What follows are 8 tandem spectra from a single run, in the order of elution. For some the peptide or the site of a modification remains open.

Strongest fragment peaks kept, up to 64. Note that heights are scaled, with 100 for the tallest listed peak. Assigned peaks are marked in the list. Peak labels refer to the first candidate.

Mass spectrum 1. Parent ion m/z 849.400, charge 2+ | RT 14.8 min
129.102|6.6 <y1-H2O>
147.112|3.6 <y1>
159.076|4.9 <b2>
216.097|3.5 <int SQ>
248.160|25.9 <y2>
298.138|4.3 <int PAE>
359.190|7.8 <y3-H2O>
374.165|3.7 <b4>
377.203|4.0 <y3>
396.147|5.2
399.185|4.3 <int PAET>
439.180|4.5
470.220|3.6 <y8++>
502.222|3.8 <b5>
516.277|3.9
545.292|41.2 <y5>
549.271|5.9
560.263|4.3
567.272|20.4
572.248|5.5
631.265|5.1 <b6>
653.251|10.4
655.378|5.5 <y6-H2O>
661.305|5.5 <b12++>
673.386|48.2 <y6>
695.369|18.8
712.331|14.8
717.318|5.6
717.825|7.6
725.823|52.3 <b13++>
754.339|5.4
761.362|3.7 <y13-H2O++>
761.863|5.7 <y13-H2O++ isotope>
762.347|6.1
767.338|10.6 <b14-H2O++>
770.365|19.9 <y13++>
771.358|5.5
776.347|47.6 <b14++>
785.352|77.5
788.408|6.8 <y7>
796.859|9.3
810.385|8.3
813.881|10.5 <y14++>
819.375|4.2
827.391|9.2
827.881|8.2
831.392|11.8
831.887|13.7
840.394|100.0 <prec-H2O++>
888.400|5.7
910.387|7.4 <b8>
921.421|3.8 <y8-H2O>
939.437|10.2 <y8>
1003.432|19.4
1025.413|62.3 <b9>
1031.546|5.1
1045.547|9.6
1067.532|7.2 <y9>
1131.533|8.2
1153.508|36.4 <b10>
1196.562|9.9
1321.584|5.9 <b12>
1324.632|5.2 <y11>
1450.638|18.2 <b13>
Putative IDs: {"ASSQQEKEDKPAETK, carrying a sodium ion in place of a proton (+21.982 Da) at an undetermined site": "probable"}
Species: Homo sapiens

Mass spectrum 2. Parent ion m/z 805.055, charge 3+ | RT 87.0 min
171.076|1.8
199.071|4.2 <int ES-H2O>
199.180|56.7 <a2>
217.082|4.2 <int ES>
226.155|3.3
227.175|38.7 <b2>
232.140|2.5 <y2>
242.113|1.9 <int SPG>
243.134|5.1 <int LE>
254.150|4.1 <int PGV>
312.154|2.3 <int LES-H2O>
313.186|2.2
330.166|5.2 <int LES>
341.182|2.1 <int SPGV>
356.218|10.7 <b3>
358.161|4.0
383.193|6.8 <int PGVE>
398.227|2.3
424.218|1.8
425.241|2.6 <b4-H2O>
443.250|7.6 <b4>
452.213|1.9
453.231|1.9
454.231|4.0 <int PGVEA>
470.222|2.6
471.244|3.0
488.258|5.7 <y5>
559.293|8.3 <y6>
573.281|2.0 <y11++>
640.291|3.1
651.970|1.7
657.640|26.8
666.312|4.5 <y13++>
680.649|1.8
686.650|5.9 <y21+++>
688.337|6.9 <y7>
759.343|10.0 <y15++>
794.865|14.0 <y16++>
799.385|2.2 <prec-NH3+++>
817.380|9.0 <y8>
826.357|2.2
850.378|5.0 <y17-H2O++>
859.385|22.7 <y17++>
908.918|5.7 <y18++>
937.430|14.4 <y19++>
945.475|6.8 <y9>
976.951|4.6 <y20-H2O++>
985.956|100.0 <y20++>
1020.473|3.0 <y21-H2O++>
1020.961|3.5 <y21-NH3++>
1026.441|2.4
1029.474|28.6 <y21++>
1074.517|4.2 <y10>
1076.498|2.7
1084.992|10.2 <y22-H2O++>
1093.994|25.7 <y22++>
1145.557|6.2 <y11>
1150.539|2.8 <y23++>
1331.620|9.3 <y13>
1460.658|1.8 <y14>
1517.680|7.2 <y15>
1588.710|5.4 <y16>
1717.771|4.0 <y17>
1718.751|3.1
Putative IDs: {"LLESPGVEAGEGEAEKEEAGAQGR": "confident"}
Chemical formula: C99H161N29O41
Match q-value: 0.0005
Species: Homo sapiens
Stretches of unproven order: G12-E13, G20-Q22, G23-R24

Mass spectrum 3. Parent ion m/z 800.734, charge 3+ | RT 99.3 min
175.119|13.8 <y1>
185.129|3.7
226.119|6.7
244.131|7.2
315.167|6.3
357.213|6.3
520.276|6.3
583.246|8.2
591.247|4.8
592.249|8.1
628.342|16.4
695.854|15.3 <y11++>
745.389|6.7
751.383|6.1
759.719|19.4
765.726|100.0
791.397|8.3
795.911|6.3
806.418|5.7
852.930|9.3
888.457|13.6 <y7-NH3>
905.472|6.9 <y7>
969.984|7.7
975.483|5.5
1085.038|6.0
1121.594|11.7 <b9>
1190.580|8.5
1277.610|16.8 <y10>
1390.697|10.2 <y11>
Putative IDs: {"ILPRM(ox)HEDINEEWISDKTR isolated at M+2": "possible"}

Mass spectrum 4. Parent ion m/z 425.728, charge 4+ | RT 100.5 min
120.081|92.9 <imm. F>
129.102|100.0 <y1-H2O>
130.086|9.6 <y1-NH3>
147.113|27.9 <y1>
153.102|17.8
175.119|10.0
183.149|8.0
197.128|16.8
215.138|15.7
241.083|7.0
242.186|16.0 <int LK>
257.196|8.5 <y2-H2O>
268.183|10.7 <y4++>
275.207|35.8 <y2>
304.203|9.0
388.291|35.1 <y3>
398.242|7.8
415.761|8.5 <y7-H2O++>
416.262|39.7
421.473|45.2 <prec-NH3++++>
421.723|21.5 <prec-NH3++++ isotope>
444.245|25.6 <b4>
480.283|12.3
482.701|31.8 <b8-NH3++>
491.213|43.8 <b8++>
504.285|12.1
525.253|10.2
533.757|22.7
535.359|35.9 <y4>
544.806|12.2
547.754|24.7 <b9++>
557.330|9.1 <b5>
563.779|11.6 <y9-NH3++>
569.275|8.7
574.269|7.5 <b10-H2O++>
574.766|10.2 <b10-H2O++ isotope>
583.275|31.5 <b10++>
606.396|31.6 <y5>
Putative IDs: {"KVESLQEEIAFLKK plus a calcium ion in place of two protons (+37.947 Da), site not determined": "probable"}
Species: Homo sapiens

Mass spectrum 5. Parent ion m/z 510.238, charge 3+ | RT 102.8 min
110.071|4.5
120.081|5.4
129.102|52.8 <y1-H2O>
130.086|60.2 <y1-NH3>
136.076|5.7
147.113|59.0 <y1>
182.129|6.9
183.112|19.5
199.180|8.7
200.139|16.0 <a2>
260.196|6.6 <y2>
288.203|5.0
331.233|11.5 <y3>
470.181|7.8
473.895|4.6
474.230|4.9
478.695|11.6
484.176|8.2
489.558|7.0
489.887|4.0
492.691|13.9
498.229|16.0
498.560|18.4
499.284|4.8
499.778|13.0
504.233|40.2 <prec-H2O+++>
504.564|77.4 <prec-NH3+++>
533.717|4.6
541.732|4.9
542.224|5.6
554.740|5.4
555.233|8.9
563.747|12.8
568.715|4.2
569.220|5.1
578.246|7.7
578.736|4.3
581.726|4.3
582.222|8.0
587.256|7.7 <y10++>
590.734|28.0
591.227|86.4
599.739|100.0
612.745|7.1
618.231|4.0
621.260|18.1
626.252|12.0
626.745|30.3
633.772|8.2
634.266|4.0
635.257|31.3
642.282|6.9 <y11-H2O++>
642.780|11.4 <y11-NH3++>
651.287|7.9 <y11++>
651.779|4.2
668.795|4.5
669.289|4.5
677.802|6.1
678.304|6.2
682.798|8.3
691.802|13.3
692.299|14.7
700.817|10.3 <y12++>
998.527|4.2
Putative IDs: {"QVQSLTC(cam)EVDALK with a calcium ion in place of two protons (+37.947 Da); the site is not settled": "probable"}
Species: Homo sapiens

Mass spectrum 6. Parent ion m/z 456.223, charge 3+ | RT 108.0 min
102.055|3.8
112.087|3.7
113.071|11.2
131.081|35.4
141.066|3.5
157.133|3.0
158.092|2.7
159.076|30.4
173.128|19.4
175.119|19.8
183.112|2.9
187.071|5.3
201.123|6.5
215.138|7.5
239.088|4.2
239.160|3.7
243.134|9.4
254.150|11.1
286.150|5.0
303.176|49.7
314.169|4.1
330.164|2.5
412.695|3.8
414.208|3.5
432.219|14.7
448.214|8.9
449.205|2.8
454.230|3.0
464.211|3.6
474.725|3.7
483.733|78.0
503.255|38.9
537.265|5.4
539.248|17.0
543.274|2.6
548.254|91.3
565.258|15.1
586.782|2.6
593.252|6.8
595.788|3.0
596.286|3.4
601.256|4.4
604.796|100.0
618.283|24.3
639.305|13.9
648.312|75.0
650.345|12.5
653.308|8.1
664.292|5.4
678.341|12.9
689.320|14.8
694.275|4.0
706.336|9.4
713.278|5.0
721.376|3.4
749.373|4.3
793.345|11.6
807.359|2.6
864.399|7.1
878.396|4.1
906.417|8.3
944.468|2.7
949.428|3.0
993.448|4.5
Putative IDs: none found

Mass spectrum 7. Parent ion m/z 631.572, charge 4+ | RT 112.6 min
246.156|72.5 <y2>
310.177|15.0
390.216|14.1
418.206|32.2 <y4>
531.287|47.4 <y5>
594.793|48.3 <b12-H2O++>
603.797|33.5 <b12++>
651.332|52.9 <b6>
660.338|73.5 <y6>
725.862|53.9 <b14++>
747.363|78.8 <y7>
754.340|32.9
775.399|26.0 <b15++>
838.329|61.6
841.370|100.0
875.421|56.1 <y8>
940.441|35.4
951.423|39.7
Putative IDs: {"KN(deam)GNHVANSPVSIMVVQSEIGDAR": "likely", "KNGN(deam)HVANSPVSIMVVQSEIGDAR": "unlikely", "KNGNHVAN(deam)SPVSIMVVQSEIGDAR": "unlikely"}
Species: Homo sapiens

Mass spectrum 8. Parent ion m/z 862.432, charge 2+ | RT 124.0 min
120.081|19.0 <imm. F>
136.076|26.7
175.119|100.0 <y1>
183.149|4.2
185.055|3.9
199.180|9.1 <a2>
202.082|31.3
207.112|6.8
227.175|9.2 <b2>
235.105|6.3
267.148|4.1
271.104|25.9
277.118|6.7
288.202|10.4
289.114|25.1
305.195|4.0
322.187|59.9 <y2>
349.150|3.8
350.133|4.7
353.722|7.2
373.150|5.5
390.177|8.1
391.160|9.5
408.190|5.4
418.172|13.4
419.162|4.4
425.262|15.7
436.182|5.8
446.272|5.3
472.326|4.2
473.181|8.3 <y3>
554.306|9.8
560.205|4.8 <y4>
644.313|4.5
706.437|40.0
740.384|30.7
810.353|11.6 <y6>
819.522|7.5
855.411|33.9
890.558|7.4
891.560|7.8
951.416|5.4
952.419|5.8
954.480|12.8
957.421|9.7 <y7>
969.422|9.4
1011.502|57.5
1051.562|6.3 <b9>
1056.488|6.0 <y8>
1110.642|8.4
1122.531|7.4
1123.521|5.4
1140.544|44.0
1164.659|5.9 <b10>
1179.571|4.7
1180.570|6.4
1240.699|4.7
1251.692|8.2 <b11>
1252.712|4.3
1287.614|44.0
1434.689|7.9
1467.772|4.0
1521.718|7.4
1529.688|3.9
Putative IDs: {"LLANQQVFHISC(triox)FR": "probable"}
Chemical formula: C76H118N22O22S
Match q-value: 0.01
Species: Homo sapiens
Stretches of unproven order: A3-Q6

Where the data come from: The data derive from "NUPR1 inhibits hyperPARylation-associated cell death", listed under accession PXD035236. The sample material stems from Homo sapiens. Sample details: strain: MiaPaCa-2; material: cell lysate immunoprecipitate; genotype: Flag-NUPR1 overexpression; treatment: control (complete DMEM); time: 24 h; extract: anti-Flag immunoprecipitation. The proteins underwent trypsin digestion. Note that the data were acquired on Q Exactive Plus with HCD fragmentation.